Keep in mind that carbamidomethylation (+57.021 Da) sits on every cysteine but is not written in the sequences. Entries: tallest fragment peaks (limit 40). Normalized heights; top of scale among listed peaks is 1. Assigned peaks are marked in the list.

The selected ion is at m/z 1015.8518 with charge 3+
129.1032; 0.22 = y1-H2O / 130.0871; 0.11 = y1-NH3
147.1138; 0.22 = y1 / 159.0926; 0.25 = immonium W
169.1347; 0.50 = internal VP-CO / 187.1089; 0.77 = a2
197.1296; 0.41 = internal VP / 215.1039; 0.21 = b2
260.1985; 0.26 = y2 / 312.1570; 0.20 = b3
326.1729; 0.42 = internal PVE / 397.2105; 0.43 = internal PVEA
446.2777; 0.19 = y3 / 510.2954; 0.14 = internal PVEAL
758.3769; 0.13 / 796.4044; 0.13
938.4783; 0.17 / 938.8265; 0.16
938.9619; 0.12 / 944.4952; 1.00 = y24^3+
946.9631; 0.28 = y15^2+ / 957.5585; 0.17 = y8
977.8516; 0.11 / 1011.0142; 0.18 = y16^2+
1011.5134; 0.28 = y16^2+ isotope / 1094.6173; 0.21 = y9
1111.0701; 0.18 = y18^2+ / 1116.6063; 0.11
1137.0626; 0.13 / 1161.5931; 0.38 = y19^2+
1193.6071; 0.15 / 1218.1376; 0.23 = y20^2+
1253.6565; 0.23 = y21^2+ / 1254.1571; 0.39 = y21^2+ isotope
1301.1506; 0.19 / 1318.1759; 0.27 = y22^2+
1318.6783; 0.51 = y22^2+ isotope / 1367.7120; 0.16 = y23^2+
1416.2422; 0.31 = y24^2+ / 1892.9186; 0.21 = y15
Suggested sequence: DVPVEALTTVKPYCNEIHAQAQLWLK with a sodium ion in place of a proton (+21.982 Da) (unlocalised)
Probability correct: 90%
Precursor neutral mass: 3044.534 Da

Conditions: Digestion enzyme: trypsin. Instrument: Orbitrap Exploris 480 (fragmentation by HCD).